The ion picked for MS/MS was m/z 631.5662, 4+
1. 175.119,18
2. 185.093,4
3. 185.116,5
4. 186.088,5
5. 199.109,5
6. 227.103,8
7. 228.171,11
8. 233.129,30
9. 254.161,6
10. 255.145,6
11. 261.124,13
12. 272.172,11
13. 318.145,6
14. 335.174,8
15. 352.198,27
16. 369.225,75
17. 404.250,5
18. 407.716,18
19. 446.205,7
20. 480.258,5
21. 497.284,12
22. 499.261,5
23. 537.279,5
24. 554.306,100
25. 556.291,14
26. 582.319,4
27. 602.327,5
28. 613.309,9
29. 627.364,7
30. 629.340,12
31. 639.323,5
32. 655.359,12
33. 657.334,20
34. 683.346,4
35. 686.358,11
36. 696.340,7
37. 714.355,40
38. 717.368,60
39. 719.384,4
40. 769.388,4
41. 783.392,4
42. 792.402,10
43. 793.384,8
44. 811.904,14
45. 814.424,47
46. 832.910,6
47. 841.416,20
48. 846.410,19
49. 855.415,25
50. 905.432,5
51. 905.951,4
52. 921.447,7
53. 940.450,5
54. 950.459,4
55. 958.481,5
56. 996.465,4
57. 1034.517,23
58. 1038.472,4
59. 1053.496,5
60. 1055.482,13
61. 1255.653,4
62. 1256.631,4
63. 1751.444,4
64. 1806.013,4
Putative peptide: RPSGTGTGPEDGRPSLGSPYGQPPR, secure, 99%
Formula: C106H167N35O37 | Bonds covered: 17 of 24 | Protein: PDZ and LIM domain protein 4 (PDLIM4, P50479)
Peak annotations:
- 175.119: y1
- 185.093: int(PS)
- 185.116: y3++
- 186.088: int(GQ)
- 199.109: int(PE-CO)
- 227.103: int(PE)
- 233.129: int(PY-CO)
- 254.161: b2
- 255.145: y2-NH3
- 261.124: int(PY)
- 272.172: y2
- 318.145: int(PYG)
- 352.198: y3-NH3
- 369.225: y3
- 407.716: y7++
- 446.205: int(PYGQ)
- 480.258: y4-NH3
- 497.284: y4
- 499.261: b5
- 537.279: y5-NH3
- 554.306: y5
- 556.291: b6
- 629.340: a7
- 639.323: b7-H2O
- 657.334: b7
- 686.358: a8
- 696.340: b8-H2O
- 714.355: b8
- 717.368: y6
- 783.392: b16++
- 792.402: y15++
- 811.904: b17++
- 814.424: y7
- 846.410: b18-H2O++
- 855.415: b18++
- 940.450: b10
- 958.481: y9
- 1055.482: b11
- 1255.653: y12

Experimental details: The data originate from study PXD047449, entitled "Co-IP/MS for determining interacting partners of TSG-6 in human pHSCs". The sample was taken from Homo sapiens. The proteins had been digested by trypsin. Acquired on Orbitrap Fusion with HCD.